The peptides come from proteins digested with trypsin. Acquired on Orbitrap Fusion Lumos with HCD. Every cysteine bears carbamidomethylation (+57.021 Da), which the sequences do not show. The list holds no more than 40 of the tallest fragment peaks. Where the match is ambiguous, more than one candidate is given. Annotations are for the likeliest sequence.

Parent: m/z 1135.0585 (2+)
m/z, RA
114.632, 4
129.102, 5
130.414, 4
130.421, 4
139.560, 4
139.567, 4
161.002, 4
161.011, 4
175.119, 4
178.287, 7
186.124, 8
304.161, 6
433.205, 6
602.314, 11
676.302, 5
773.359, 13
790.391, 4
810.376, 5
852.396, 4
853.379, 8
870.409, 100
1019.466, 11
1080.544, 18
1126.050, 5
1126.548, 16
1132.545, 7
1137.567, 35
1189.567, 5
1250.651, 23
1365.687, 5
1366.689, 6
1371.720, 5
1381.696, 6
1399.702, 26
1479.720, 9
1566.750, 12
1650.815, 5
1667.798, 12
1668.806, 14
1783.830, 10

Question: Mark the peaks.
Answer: 175.119 y1, 186.124 b2, 304.161 y2, 433.205 y3, 602.314 b6, 676.302 y5, 773.359 y6, 790.391 b8, 852.396 y7-18, 853.379 y7-17, 870.409 y7, 1019.466 b10, 1080.544 y9, 1126.050 parent-18^2, 1126.548 parent-17^2, 1132.545 b11, 1137.567 y10, 1189.567 b12, 1250.651 y11, 1365.687 y12, 1366.689 y12 M+1, 1381.696 b14-18, 1399.702 b14, 1479.720 y13, 1566.750 y14, 1667.798 y15, 1668.806 y15 M+1

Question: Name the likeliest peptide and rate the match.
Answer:
#1 GKTSLDTSNDLGPLPPGWEER: 0.99

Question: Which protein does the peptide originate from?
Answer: E3 ubiquitin-protein ligase NEDD4 (NEDD4, P46934), residues 881 to 901.

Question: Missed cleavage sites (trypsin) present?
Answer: Missed cleavage count: 1; located after K2.